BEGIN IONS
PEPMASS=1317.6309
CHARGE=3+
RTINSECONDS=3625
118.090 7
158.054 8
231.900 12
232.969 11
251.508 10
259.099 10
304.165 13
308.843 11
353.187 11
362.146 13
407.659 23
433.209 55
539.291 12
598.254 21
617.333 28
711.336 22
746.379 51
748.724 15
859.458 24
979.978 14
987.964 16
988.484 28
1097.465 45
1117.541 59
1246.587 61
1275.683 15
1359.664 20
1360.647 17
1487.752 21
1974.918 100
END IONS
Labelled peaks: 304.17 y2; 433.21 y3; 617.33 y5; 746.38 y6; 859.46 y7; 987.96 y16++; 988.48 y8; 1117.54 y9; 1246.59 y10; 1359.66 y11; 1487.75 y12; 1974.92 y16
Top candidate: (+43.01)-KGMQPRQSVTDYLMAVKEETQQLEEELEALEER
Match confidence: high, 90%
Alternatives: none
PTMs: carbamylation on the N-terminus; Bonds covered: 11 of 32; From protein: Phosphatidylinositol-3-phosphate phosphatase MTMR7 (MTMR7, Q9Y216); Protein positions: 509-541; Organism: Homo sapiens; Precursor neutral mass: 3949.871 Da

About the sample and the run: Sample from Homo sapiens. Ion dissociation was performed by HCD.